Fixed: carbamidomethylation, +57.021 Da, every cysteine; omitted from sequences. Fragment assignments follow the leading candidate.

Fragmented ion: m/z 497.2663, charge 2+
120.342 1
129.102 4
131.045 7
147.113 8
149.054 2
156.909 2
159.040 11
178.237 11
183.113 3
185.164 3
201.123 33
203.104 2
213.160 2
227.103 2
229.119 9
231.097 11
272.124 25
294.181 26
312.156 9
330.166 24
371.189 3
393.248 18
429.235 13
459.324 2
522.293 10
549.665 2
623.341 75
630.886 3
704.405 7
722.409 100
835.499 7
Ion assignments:
mz,ion
147.11,y1 +K
294.18,y2 +F
393.25,y3 +V
522.29,y4 +E
623.34,y5 +T
722.41,y6 +V
835.50,y7 +I
159.04,b1 +(carb)-D
272.12,b2 +I
371.19,b3 +V
129.10,y1-H2O
131.05,a1
183.11,internal VT-H2O
185.16,internal IV-CO
201.12,internal VT
203.10,internal TE-CO
213.16,internal IV
229.12,internal EV
231.10,internal TE
312.16,internal VTE-H2O
330.17,internal VTE
429.24,internal VTEV
Proposed peptide: (carb)-DIVTEVFK (fairly high)
PTMs: carbamylation on the N-terminus
Theoretical neutral mass: 992.5179 Da
Precursor error: +0.2 ppm
Cleavages seen: 7 of 7
Measured neutral mass: 992.518 Da

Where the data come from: Species in the dataset: Spodoptera frugiperda and Trichoplusia ni. The sample: strain: High Five; material: cells; extract: tryptic peptides, high pH reversed-phase prefractionated; method: MaxQuant Andromeda peak list, HCD FTMS. Digestion protease: trypsin. Multiply charged fragments may be listed at their singly charged m/z, since the data were charge-deconvoluted.